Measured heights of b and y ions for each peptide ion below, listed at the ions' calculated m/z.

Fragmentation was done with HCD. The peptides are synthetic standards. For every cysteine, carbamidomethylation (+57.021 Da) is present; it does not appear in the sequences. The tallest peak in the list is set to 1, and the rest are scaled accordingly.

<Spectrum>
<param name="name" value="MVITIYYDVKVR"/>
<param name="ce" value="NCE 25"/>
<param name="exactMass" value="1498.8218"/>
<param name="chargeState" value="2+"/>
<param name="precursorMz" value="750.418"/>
<mass_to_charge>175.119 231.116 274.187 344.200 402.282 445.248 471.756 501.351 528.298 558.332 578.822 616.378 635.364 684.898 721.395 779.441 942.504 999.486 1055.588 1156.636 1269.720 1325.717 1368.789</mass_to_charge>
<relInt>0.050 0.530 0.050 0.170 0.050 0.250 0.030 0.100 0.080 0.080 0.290 0.120 0.620 0.080 0.030 0.350 1.000 0.020 0.320 0.560 0.250 0.020 0.010</relInt>
<ion>"y1" "b2" "y2" "b3" "y3" "b4" "y7++" "y4" "y8++" "b5" "y9++" "y5" "y10++" "y11++" "b6" "y6" "y7" "b8" "y8" "y9" "y10" "b11" "y11"</ion>
</Spectrum>

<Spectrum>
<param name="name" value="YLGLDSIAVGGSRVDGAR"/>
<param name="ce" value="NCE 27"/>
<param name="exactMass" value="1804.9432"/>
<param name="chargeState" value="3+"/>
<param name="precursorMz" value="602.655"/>
<mass_to_charge>277.155 303.178 334.176 437.728 487.262 522.781 579.323 622.839 680.352 736.894 760.406 765.405 821.947</mass_to_charge>
<relInt>0.130 0.040 0.070 0.020 0.020 0.060 0.040 0.120 0.230 0.060 0.010 1.000 0.080</relInt>
<ion>"b2" "y3" "b3" "y9++" "y10++" "y11++" "y12++" "y13++" "y14++" "y15++" "y7" "y16++" "y17++"</ion>
</Spectrum>

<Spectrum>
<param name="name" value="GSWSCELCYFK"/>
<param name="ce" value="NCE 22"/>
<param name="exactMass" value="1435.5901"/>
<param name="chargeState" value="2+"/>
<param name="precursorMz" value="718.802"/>
<mass_to_charge>145.061 147.113 294.181 331.140 418.172 457.245 510.220 553.736 578.203 617.275 646.776 690.292 707.245 730.359 820.329 859.402 980.360 1019.432 1106.464 1143.423 1290.492 1292.544</mass_to_charge>
<relInt>0.040 0.260 0.280 0.130 0.210 0.280 0.030 0.050 0.050 0.510 1.000 0.060 0.060 0.270 0.100 0.320 0.080 0.650 0.960 0.070 0.090 0.050</relInt>
<ion>"b2" "y1" "y2" "b3" "b4" "y3" "y7++" "y8++" "b5" "y4" "y9++" "y10++" "b6" "y5" "b7" "y6" "b8" "y7" "y8" "b9" "b10" "y9"</ion>
</Spectrum>

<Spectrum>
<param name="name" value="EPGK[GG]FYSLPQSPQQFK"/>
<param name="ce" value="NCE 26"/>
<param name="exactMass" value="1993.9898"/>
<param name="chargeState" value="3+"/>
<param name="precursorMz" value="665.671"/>
<mass_to_charge>147.113 294.181 324.179 367.695 422.240 480.251 536.793 550.298 631.314 647.351 661.841 673.330 674.830 734.383 735.375 862.442 884.954 923.426 959.495 1036.510 1072.579</mass_to_charge>
<relInt>0.020 0.020 0.030 0.010 0.010 1.000 0.050 0.010 0.010 0.170 0.010 0.020 0.020 0.220 0.080 0.090 0.020 0.020 0.590 0.150 0.010</relInt>
<ion>"y1" "y2" "y5++" "y6++" "y3" "y8++" "y9++" "y4" "b10++" "y5" "y11++" "b5" "b11++" "y6" "y12++" "y7" "y14++" "b7" "y8" "b8" "y9"</ion>
</Spectrum>

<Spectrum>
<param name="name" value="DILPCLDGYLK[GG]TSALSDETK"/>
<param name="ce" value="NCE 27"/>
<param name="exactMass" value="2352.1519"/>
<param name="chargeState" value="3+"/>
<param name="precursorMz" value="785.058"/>
<mass_to_charge>147.113 229.118 248.160 342.202 377.203 492.230 597.304 599.286 653.846 692.346 763.383 763.888 821.402 850.415 877.944 951.463 957.959 988.985 1006.486 1063.028 1193.601 1306.685 1526.770 1641.797</mass_to_charge>
<relInt>0.010 0.550 0.040 0.110 0.020 0.020 0.070 0.020 0.020 0.080 0.080 0.010 0.020 0.130 0.030 0.200 0.040 0.010 1.000 0.120 0.060 0.040 0.030 0.020</relInt>
<ion>"y1" "b2" "y2" "b3" "y3" "y4" "y10++" "b5" "y11++" "y6" "y7" "y13++" "y14++" "y8" "y15++" "y9" "y16++" "b17++" "y17++" "y18++" "y10" "y11" "y13" "y14"</ion>
</Spectrum>